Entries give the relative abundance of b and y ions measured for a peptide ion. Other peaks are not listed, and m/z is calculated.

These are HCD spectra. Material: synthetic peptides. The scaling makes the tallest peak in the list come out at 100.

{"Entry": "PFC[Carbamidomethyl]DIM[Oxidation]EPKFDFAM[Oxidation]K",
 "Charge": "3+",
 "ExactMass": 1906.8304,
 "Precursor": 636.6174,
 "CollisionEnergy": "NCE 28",
 "x": [147.113, 245.128, 294.148, 365.185, 405.159, 500.252, 512.254, 520.186, 627.281, 633.270, 638.291, 641.286, 694.833, 698.799, 752.347, 772.333, 774.349, 780.305, 807.852, 832.362, 881.370, 905.896, 909.348, 999.497, 1128.539, 1275.575],
 "rel_int": [14, 45, 12, 5, 14, 23, 18, 16, 6, 11, 10, 2, 17, 16, 27, 5, 11, 7, 5, 100, 4, 57, 16, 18, 3, 3],
 "annotation": ["y(1)", "b(2)", "y(2)", "y(3)", "b(3)", "y(8)^2+", "y(4)", "b(4)", "y(5)", "b(5)", "y(10)^2+", "b(10)^2+", "y(11)^2+", "b(11)^2+", "y(12)^2+", "b(12)^2+", "y(6)", "b(6)", "b(13)^2+", "y(13)^2+", "b(14)^2+", "y(14)^2+", "b(7)", "y(8)", "y(9)", "y(10)"]}

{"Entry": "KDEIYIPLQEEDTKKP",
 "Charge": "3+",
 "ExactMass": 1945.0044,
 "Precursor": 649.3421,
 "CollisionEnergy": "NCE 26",
 "x": [116.071, 244.129, 244.166, 373.172, 381.705, 423.714, 430.232, 486.256, 487.743, 544.285, 588.335, 592.812, 717.378, 730.885, 762.403, 787.427, 846.420, 851.949, 909.462, 915.978, 972.540, 974.479, 1087.563, 1184.616],
 "rel_int": [40, 8, 12, 6, 4, 4, 12, 12, 8, 4, 6, 50, 12, 6, 100, 2, 18, 6, 6, 20, 16, 18, 8, 18],
 "annotation": ["y(1)", "b(2)", "y(2)", "b(3)", "b(6)^2+", "y(7)^2+", "b(7)^2+", "b(4)", "y(8)^2+", "y(9)^2+", "y(5)", "y(10)^2+", "y(6)", "y(12)^2+", "b(6)", "y(13)^2+", "y(7)", "y(14)^2+", "y(15)^2+", "b(15)^2+", "b(8)", "y(8)", "y(9)", "y(10)"]}

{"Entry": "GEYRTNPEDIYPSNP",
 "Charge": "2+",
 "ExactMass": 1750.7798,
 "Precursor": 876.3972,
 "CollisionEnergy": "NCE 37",
 "x": [116.071, 187.071, 230.114, 317.146, 409.693, 414.198, 474.215, 506.236, 531.728, 577.262, 588.270, 607.283, 721.326, 947.422, 1062.449, 1175.533, 1338.596],
 "rel_int": [24, 1, 16, 8, 3, 27, 2, 7, 5, 5, 2, 2, 19, 8, 100, 20, 15],
 "annotation": ["y(1)", "b(2)", "y(2)", "y(3)", "b(7)^2+", "y(4)", "b(8)^2+", "b(4)", "b(9)^2+", "y(5)", "b(10)^2+", "b(5)", "b(6)", "b(8)", "b(9)", "b(10)", "b(11)"]}

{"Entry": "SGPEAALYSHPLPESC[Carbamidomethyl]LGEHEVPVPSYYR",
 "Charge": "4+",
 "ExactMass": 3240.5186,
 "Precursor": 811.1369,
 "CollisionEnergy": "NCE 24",
 "x": [145.061, 242.114, 343.169, 371.156, 442.193, 513.230, 612.306, 623.814, 626.314, 673.647, 685.330, 743.693, 789.378, 818.390, 872.744, 881.452, 896.920, 910.439, 934.118, 957.797, 961.441, 980.520, 1000.811, 1009.967, 1033.162, 1115.036],
 "rel_int": [11, 11, 7, 18, 29, 18, 4, 7, 7, 7, 18, 11, 25, 11, 32, 50, 4, 46, 100, 71, 7, 11, 29, 43, 18, 36],
 "annotation": ["b(2)", "b(3)", "y(5)^2+", "b(4)", "b(5)", "b(6)", "b(12)^2+", "y(10)^2+", "b(7)", "y(17)^3+", "y(5)", "y(19)^3+", "b(8)", "y(21)^3+", "y(22)^3+", "y(7)", "y(15)^2+", "y(23)^3+", "y(24)^3+", "y(25)^3+", "y(16)^2+", "y(8)", "y(26)^3+", "y(17)^2+", "y(27)^3+", "y(19)^2+"]}